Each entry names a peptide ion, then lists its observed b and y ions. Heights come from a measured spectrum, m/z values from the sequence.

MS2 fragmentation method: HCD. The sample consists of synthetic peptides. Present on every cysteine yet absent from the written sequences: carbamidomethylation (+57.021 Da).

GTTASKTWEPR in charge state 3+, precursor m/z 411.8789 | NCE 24
> ion 159.076: 21.0 [b_2]
> ion 175.119: 3.0 [y_1]
> ion 260.124: 2.0 [b_3]
> ion 272.172: 45.0 [y_2]
> ion 294.150: 2.0 [y_4^2+]
> ion 344.674: 3.0 [y_5^2+]
> ion 401.214: 11.0 [y_3]
> ion 408.722: 7.0 [y_6^2+]
> ion 452.238: 38.0 [y_7^2+]
> ion 487.756: 46.0 [y_8^2+]
> ion 538.280: 100.0 [y_9^2+]
> ion 587.294: 16.0 [y_4]
> ion 688.341: 20.0 [y_5]
> ion 816.436: 2.0 [y_6]
> ion 903.468: 4.0 [y_7]

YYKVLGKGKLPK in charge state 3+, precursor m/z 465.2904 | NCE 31
> ion 147.113: 31.0 [y_1]
> ion 244.166: 51.0 [y_2]
> ion 271.687: 7.0 [y_5^2+]
> ion 327.134: 11.0 [b_2]
> ion 335.734: 5.0 [y_6^2+]
> ion 357.250: 8.0 [y_3]
> ion 364.245: 10.0 [y_7^2+]
> ion 420.787: 15.0 [y_8^2+]
> ion 455.229: 4.0 [b_3]
> ion 470.321: 30.0 [y_9^2+]
> ion 519.311: 5.0 [b_9^2+]
> ion 534.369: 100.0 [y_10^2+]
> ion 542.366: 26.0 [y_5]
> ion 554.297: 12.0 [b_4]
> ion 615.900: 65.0 [y_11^2+]
> ion 667.381: 2.0 [b_5]
> ion 670.461: 3.0 [y_6]
> ion 724.403: 2.0 [b_6]
> ion 727.482: 19.0 [y_7]
> ion 840.567: 19.0 [y_8]
> ion 939.635: 13.0 [y_9]

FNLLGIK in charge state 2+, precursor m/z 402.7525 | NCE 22
> ion 147.113: 19.0 [y_1]
> ion 260.197: 5.0 [y_2]
> ion 262.119: 64.0 [b_2]
> ion 317.218: 51.0 [y_3]
> ion 375.203: 16.0 [b_3]
> ion 430.302: 36.0 [y_4]
> ion 543.386: 100.0 [y_5]
> ion 545.308: 2.0 [b_5]
> ion 657.429: 80.0 [y_6]

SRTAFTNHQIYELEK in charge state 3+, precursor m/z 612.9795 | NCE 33
> ion 147.113: 51.0 [y_1]
> ion 244.140: 6.0 [b_2]
> ion 276.155: 19.0 [y_2]
> ion 389.239: 20.0 [y_3]
> ion 416.225: 5.0 [b_4]
> ion 458.225: 46.0 [b_8^2+]
> ion 518.282: 8.0 [y_4]
> ion 522.255: 100.0 [b_9^2+]
> ion 530.277: 11.0 [y_8^2+]
> ion 563.294: 13.0 [b_5]
> ion 578.797: 54.0 [b_10^2+]
> ion 587.299: 3.0 [y_9^2+]
> ion 637.822: 5.0 [y_10^2+]
> ion 660.328: 26.0 [b_11^2+]
> ion 664.341: 12.0 [b_6]
> ion 681.345: 39.0 [y_5]
> ion 711.357: 8.0 [y_11^2+]
> ion 724.849: 54.0 [b_12^2+]
> ion 778.384: 81.0 [b_7]
> ion 781.392: 9.0 [b_13^2+]
> ion 794.429: 33.0 [y_6]
> ion 797.399: 6.0 [y_13^2+]
> ion 845.913: 6.0 [b_14^2+]
> ion 915.443: 23.0 [b_8]
> ion 922.488: 21.0 [y_7]
> ion 1043.502: 5.0 [b_9]
> ion 1059.547: 4.0 [y_8]